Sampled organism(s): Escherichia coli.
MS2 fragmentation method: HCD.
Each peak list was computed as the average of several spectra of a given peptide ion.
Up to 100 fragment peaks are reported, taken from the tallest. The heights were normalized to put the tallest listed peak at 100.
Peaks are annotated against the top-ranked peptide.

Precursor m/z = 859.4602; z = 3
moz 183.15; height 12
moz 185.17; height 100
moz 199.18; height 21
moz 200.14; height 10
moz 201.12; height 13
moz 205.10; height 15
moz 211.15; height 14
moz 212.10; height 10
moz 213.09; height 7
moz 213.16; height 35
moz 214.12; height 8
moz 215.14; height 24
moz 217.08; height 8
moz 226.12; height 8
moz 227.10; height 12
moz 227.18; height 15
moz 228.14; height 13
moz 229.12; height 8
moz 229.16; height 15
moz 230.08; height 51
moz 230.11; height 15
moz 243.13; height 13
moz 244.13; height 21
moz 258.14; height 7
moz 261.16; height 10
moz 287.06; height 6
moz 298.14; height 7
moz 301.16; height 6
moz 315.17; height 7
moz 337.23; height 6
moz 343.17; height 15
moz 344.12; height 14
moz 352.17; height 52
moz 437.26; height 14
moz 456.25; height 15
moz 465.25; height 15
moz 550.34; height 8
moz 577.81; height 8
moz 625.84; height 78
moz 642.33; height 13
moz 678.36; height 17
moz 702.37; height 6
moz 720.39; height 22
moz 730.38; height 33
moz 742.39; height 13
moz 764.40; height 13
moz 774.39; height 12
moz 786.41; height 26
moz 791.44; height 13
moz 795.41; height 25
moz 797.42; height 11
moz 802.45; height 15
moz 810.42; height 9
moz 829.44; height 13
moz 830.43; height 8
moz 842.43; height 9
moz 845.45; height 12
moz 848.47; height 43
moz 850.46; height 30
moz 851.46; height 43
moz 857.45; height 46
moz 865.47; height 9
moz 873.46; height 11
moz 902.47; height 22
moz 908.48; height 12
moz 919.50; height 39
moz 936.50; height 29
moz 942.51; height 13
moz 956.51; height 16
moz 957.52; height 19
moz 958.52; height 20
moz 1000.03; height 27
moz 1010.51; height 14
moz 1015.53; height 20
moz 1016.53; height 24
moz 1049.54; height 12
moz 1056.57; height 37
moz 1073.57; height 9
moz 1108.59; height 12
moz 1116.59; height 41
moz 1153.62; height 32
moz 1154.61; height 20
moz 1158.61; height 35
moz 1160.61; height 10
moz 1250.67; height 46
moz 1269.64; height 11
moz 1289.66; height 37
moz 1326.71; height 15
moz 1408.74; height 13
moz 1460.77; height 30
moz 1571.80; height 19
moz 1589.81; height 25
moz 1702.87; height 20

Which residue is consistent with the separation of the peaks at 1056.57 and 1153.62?
Observed 97.05, residue mass 97.05, matched to proline (P).

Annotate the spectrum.
678.36 (y6) | 791.44 (y7) | 848.47 (y8) | 919.50 (y9) | 1056.57 (y10) | 1153.62 (y11) | 1250.67 (y12) | 625.84 (y12++) | 1408.74 (y14) | 1571.80 (y15) | 786.41 (y15++) | 850.46 (y16++) | 942.51 (y18++) | 1000.03 (y19++) | 205.10 (b2) | 352.17 (b3) | 465.25 (b4) | 764.40 (b7) | 1326.71 (b12) | 829.44 (b15++) | 902.47 (y9-NH3) | 437.26 (a4) | 1154.61 (y11 isotope)

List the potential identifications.
FGFLLDALKYGTPPHAGLAFGLDR
Assignment confidence: 99%